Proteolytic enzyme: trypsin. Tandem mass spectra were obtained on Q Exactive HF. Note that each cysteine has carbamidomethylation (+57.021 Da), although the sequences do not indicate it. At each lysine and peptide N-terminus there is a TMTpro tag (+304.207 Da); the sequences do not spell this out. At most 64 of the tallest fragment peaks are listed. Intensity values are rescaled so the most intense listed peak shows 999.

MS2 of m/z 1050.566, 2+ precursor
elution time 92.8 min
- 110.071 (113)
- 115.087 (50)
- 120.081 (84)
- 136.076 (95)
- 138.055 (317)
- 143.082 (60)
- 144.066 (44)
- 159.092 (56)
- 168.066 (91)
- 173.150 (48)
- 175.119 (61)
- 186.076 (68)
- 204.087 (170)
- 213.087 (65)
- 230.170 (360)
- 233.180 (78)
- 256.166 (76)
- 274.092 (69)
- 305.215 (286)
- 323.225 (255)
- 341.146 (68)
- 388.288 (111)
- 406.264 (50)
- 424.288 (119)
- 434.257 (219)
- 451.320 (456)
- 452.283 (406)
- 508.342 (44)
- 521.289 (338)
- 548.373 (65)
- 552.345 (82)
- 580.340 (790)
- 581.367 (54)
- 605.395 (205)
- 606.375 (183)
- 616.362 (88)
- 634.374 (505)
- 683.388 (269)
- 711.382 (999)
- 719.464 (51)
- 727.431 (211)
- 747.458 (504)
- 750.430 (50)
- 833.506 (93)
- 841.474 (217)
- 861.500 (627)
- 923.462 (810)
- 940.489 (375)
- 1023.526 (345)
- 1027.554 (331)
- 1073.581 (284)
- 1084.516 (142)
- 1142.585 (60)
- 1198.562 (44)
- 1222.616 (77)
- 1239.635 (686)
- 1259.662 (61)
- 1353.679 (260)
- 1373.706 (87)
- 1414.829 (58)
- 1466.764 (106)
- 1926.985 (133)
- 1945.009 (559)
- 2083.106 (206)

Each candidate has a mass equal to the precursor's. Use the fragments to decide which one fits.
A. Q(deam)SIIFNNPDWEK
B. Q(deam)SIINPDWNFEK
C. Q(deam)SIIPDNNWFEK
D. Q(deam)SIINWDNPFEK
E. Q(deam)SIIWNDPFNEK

Candidate B. Ion types: b and y; matched: 7 for A, 16 for B, 11 for C, 11 for D and 9 for E.

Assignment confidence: 0.99
Assignments:
y_7 1239.635
b_5 861.500
b_3 634.374
b_4 747.458
y_1 451.320
b_2 521.289
y_5 1027.554
tag ion 305.215
b_7 1073.581
y_8 1353.679
b_1 434.257
y_4 841.474
y_3 727.431
a_3 606.375
y_9 1466.764
a_5 833.506
b_3-H2O 616.362
b_9 1373.706
Imm-F 120.081
y_7-NH3 1222.616
b_8 1259.662
y_6 1142.585
Imm-W 159.092
a_4 719.464
a_1 406.264